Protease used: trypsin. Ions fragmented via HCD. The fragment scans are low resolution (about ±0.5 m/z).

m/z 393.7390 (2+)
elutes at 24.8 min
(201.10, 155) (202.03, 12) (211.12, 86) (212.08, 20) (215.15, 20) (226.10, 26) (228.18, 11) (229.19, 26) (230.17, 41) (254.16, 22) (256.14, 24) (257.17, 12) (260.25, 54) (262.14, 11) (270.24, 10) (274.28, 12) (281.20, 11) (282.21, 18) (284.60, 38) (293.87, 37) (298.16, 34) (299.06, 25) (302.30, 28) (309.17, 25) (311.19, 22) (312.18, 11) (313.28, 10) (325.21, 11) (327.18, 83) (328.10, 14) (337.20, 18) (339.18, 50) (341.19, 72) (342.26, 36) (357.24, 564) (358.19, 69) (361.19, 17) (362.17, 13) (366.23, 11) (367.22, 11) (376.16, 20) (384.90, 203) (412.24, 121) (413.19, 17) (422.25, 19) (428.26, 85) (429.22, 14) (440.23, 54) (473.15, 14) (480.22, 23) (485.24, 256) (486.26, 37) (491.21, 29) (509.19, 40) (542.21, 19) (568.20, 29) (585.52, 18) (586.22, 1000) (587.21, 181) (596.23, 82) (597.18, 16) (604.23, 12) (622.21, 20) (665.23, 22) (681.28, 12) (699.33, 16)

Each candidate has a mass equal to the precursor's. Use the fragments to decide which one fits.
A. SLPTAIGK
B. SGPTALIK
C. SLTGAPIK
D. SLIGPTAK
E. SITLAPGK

Candidate C: SLTGAPIK. The matched b and y ions number 5 for A, 2 for B, 9 for C, 5 for D and 7 for E.

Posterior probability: 99%
Assigned peaks: 586.22 is y6+, 357.24 is y3+, 485.24 is y5+, 384.90 is precursor-H2O++, 587.21 is y6+ 13C, 201.10 is b2+, 412.24 is b5-H2O+, 428.26 is y4+, 341.19 is b4-H2O+, 358.19 is y3+ 13C, 260.25 is y2+, 339.18 is y3-H2O+, 509.19 is b6-H2O+, 486.26 is y5+ 13C, 302.30 is b3+, 413.19 is b5-H2O+ 13C, 429.22 is y4+ 13C